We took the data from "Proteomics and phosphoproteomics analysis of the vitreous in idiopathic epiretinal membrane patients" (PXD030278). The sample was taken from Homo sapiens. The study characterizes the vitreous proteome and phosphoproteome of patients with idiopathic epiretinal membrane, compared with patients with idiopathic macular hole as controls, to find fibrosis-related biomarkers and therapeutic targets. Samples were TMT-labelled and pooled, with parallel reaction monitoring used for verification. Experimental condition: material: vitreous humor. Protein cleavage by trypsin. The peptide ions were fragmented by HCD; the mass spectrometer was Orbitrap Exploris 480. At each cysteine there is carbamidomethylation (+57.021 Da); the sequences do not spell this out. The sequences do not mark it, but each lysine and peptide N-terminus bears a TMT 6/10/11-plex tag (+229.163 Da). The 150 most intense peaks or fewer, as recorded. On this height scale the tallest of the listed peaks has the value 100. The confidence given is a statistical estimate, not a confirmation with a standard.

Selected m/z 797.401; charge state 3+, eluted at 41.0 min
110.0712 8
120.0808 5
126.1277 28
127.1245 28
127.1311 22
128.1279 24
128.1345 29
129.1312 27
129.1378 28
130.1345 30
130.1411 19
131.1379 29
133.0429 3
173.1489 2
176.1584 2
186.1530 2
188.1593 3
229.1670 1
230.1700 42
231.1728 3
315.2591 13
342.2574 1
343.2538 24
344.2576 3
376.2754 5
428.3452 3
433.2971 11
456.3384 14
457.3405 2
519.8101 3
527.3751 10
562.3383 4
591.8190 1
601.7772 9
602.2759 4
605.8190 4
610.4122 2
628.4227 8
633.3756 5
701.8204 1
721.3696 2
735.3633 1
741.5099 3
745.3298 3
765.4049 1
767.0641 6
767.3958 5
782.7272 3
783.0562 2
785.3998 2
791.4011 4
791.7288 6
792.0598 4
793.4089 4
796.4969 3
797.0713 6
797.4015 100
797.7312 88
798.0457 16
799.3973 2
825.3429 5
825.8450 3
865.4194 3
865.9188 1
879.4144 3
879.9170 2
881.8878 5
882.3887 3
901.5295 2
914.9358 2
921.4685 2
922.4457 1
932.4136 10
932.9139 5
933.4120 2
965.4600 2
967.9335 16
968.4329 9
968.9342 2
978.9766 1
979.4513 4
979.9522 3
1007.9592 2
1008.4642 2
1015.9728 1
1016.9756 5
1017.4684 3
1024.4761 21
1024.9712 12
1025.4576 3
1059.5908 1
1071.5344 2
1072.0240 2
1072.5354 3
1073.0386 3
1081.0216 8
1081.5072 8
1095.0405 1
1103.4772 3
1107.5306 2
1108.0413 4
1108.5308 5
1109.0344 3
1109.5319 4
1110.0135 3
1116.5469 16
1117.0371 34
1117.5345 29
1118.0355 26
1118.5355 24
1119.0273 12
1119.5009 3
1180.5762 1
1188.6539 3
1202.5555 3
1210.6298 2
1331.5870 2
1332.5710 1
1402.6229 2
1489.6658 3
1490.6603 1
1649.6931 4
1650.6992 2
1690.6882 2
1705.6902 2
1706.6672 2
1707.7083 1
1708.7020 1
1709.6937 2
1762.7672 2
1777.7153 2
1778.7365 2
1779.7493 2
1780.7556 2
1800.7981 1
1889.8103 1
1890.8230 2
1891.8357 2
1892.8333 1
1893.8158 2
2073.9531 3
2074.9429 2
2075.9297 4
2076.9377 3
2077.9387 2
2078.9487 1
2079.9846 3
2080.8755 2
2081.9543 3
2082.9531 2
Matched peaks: 126.1277 reporter ion | 127.1245 reporter ion | 127.1311 reporter ion | 128.1279 reporter ion | 128.1345 reporter ion | 129.1312 reporter ion | 129.1378 reporter ion | 130.1345 reporter ion | 130.1411 reporter ion | 131.1379 reporter ion | 133.0429 immonium C(cam) | 230.1700 whole tag | 231.1728 whole tag 13C | 315.2591 a1 | 343.2538 b1 | 344.2576 b1 13C | 376.2754 y1 | 428.3452 a2 | 433.2971 y2 | 456.3384 b2 | 457.3405 b2 13C | 527.3751 b3 | 562.3383 y3 | 610.4122 b4-H2O | 628.4227 b4 | 633.3756 y4 | 701.8204 y10++ | 741.5099 b5 | 745.3298 y11++ | 791.4011 parent-H2O+++ | 791.7288 parent-NH3+++ | 792.0598 parent-NH3+++ 13C | 793.4089 y5 | 797.4015 parent+++ | 797.7312 parent+++ 13C | 825.3429 y12++ | 825.8450 y12++ 13C | 881.8878 y13++ | 882.3887 y13++ 13C | 901.5295 b6 | 921.4685 y6 | 932.4136 y14++ | 932.9139 y14++ 13C | 933.4120 y14++ 13C2 | 967.9335 y15++ | 968.4329 y15++ 13C | 968.9342 y15++ 13C2 | 1015.9728 y16-NH3++ | 1024.4761 y16++ | 1024.9712 y16++ 13C | 1059.5908 b8 | 1081.5072 y7 | 1180.5762 y8 | 1210.6298 b9 | 1331.5870 y9 | 1402.6229 y10 | 1489.6658 y11 | 1490.6603 y11 13C | 1649.6931 y12 | 1650.6992 y12 13C | 1762.7672 y13
Candidate peptides:
1. LLATLCSAEVCQCAEGK and a sodium ion in place of a proton (+21.982 Da), position not fixed by the fragments (prob. 0.90)
Measured neutral mass: 2389.181 Da